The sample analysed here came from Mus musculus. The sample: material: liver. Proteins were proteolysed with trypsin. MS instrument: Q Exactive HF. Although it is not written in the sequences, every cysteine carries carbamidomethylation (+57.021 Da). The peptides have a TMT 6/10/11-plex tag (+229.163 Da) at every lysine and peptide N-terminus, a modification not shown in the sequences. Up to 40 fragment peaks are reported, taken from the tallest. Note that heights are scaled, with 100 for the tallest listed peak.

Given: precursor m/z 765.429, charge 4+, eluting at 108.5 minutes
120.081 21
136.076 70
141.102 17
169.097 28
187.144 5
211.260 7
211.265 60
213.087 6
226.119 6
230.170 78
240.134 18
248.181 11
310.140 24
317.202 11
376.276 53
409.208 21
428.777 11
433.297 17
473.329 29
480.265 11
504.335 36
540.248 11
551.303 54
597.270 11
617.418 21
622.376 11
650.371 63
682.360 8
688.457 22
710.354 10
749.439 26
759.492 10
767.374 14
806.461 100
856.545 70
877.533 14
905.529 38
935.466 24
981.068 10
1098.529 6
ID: SYAVVGVPPDVM[Oxidation]GIGPAYAIPAALQK (0.98)
Explained intensity: 77%
Bond coverage: 13 of 25
Precursor neutral mass: 3057.687 Da
Order not fixed by the main ion series: P8-I20
Fragment matches: 806.46 = b6+ | 230.17 = cleaved tag | 136.08 = imm. Y | 856.55 = y6+ | 650.37 = b4+ | 551.30 = b3+ | 376.28 = y1+ | 905.53 = b7+ | 504.34 = y2+ | 169.10 = PA internal | 749.44 = b5+ | 310.14 = PPD internal | 688.46 = y4+ | 409.21 = VPPD internal | 617.42 = y3+ | 240.13 = PAA internal | 141.10 = PA-CO internal | 877.53 = a7+ | 317.20 = b1+ | 622.38 = a4+ | 428.78 = y6++ | 480.27 = b2+ | 759.49 = y5+ | 213.09 = PD internal | 226.12 = GPA internal